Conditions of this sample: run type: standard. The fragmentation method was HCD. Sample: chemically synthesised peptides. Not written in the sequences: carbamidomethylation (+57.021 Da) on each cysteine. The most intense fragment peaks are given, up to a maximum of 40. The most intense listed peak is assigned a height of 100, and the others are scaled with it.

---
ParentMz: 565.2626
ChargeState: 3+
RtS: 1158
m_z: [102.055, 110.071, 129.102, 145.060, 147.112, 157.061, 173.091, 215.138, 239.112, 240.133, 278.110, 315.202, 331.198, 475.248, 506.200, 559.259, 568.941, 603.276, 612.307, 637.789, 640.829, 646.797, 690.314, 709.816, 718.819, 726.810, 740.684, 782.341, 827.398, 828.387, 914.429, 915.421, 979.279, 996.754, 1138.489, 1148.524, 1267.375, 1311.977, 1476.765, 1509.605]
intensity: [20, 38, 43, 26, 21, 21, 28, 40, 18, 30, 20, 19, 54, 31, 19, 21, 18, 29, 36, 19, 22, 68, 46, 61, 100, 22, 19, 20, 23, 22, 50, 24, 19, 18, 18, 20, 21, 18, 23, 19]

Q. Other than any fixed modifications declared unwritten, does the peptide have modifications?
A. No modifications to list.

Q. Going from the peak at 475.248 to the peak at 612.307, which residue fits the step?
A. The match is histidine (H): gap 137.059, residue mass 137.059.

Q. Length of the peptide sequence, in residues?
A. 18 amino acid residues.

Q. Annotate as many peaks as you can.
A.
y1 +K: 147.11
y3 +PS: 331.20
y5 +GS: 475.25
y6 +H: 612.31
y8 +SQ: 827.40
y9 +S: 914.43
y11 +SF: 1148.52
y12²⁺ +G: 603.28
y13²⁺ +S: 646.80
y14²⁺ +S: 690.31
y15²⁺ +G: 718.82
b2 +GS: 145.06
y1-H2O: 129.10
y13-H2O²⁺: 637.79
y15-H2O²⁺: 709.82
b3-H2O: 240.13
prec-H2O³⁺: 559.26
imm. H: 110.07

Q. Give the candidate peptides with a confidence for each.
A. GSLGSSGSFSSQHGSPSK (prob. 99%)

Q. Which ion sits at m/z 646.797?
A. The peak at m/z 646.797 is assigned to y13²⁺, which represents the last 13 residues (SGSFSSQHGSPSK), charge 2+.

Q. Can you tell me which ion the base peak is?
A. The signal at m/z 718.819 corresponds to y15²⁺, namely the last 15 residues (GSSGSFSSQHGSPSK), charge 2+.

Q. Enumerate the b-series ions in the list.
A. b2.

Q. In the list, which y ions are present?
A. y1, y3, y5, y6, y8, y9, y11, y12, y13, y14 and y15.